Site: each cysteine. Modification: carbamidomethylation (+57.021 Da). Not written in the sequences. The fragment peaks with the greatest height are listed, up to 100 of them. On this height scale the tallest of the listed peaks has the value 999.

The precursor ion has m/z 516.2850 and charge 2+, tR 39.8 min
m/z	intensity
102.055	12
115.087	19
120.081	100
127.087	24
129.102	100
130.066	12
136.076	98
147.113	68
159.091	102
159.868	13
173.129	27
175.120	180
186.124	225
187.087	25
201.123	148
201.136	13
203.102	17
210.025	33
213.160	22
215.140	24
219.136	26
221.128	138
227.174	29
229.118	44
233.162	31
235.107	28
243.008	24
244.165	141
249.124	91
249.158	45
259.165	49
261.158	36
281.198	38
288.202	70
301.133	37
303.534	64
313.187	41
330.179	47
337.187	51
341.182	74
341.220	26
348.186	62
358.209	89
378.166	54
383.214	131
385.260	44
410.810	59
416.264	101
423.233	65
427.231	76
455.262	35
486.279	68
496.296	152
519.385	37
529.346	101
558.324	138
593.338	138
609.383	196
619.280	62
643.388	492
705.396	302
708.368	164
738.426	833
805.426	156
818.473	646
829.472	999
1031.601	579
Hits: {"TTWNLLQR": "98%"}
Elemental formula: C46H74N14O13 | Monoisotopic mass: 1030.5560 Da | Mass error: -0.5 ppm | Bond coverage: 5 of 7 | Source protein: CCR4-NOT transcription complex subunit 1 (CHLRE_14g632950v5, A0A2K3CYY3) | Position in protein: 258-265
Identified fragments: 159.091 [Imm-W], 175.120 [y1], 203.102 [b2], 341.220 [int NLL], 416.264 [y3], 529.346 [y4], 643.388 [y5], 829.472 [y6]

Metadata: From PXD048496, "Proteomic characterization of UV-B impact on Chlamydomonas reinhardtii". The analysed material came from Chlamydomonas reinhardtii. Recorded for this sample: material: cells, membrane-enriched pellet; treatment: control (UV-B blocked); time: 16 h; medium: High Salt Medium. The digest was prepared with trypsin. Source instrument: Q Exactive HF.